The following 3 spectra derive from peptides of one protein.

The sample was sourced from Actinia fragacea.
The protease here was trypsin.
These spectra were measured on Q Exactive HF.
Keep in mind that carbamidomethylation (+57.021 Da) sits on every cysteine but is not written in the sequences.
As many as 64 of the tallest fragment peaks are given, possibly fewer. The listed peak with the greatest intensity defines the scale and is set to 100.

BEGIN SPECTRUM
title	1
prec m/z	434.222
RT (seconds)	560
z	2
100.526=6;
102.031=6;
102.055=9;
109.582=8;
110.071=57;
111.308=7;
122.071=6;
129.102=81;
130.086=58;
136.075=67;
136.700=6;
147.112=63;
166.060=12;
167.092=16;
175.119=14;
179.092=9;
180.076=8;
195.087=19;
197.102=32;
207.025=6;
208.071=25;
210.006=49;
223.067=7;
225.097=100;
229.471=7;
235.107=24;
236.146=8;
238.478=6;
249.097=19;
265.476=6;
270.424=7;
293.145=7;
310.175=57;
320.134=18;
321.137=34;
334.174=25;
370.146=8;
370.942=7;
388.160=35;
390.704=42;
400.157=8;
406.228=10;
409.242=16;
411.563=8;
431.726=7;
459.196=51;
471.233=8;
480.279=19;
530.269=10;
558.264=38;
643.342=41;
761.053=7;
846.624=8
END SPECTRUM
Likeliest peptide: SHYAVYK (99%)
What each peak is: 147.112 (y(1)+), 310.175 (y(2)+), 409.242 (y(3)+), 480.279 (y(4)+), 643.342 (y(5)+), 390.704 (y(6)++), 225.097 (b(2)+), 388.160 (b(3)+), 459.196 (b(4)+), 558.264 (b(5)+), 129.102 (y(1)-H2O+), 130.086 (y(1)-NH3+), 293.145 (y(2)-NH3+), 370.146 (b(3)-H2O+), 197.102 (a(2)+), 530.269 (a(5)+), 235.107 (internal-YA), 334.174 (internal-YAV), 471.233 (internal-HYAV), 110.071 (imm. H), 136.075 (imm. Y)

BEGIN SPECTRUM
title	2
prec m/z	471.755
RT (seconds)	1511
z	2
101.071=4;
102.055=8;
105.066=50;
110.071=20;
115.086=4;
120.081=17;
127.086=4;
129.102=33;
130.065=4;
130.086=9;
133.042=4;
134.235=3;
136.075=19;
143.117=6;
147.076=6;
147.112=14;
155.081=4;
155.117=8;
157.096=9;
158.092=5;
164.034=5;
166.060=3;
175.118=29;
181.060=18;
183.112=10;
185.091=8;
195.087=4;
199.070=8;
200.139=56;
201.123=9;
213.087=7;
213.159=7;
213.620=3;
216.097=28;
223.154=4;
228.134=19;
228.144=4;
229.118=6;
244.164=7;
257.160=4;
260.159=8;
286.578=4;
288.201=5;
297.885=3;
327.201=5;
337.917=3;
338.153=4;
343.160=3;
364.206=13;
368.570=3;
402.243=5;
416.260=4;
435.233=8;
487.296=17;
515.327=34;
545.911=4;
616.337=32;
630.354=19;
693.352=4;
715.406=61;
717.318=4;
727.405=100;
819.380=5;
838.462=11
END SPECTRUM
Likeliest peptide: SQPDLNLR (99%)
What each peak is: 175.118 (y(1)+), 288.201 (y(2)+), 402.243 (y(3)+), 515.327 (y(4)+), 630.354 (y(5)+), 727.405 (y(6)+), 364.206 (y(6)++), 216.097 (b(2)+), 158.092 (y(1)-NH3+), 199.070 (b(2)-NH3+), 343.160 (internal-DLN), 101.071 (imm. Q)

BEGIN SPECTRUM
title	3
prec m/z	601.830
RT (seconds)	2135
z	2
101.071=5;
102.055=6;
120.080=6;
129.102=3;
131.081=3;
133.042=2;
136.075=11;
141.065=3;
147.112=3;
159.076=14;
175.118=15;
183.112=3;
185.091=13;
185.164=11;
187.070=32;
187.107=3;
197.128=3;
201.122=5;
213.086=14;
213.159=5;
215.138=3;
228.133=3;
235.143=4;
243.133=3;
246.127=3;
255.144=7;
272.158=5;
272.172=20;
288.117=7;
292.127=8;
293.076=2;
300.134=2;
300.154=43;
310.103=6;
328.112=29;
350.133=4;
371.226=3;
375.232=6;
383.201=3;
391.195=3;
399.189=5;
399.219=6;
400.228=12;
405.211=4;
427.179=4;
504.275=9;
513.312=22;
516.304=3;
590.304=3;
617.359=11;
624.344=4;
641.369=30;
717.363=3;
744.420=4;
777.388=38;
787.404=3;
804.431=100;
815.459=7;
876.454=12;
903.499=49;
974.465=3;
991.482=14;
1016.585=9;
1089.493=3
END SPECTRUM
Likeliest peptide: GEIVYQIQPR (99%)
What each peak is: 175.118 (y(1)+), 272.172 (y(2)+), 400.228 (y(3)+), 513.312 (y(4)+), 641.369 (y(5)+), 804.431 (y(6)+), 903.499 (y(7)+), 1016.585 (y(8)+), 187.070 (b(2)+), 300.154 (b(3)+), 399.219 (b(4)+), 255.144 (y(2)-NH3+), 383.201 (y(3)-NH3+), 624.344 (y(5)-NH3+), 787.404 (y(6)-NH3+), 159.076 (a(2)+), 272.158 (a(3)+), 371.226 (a(4)+), 185.164 (internal-IV-CO), 213.159 (internal-IV), 215.138 (internal-EI-CO), 243.133 (internal-EI), 292.127 (internal-YQ), 391.195 (internal-VYQ), 405.211 (internal-YQI), 101.071 (imm. Q), 102.055 (imm. E), 136.075 (imm. Y)

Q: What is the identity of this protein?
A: Neutral and basic amino acid transport protein rBAT-like (LOC116304662, A0A6P8ITS1, Actinia tenebrosa).

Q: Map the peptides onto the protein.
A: GEIVYQIQPR (84-93), SQPDLNLR (227-234), SHYAVYK (468-474).

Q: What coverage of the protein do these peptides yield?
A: Sequence coverage is 4% (25 of 568 residues).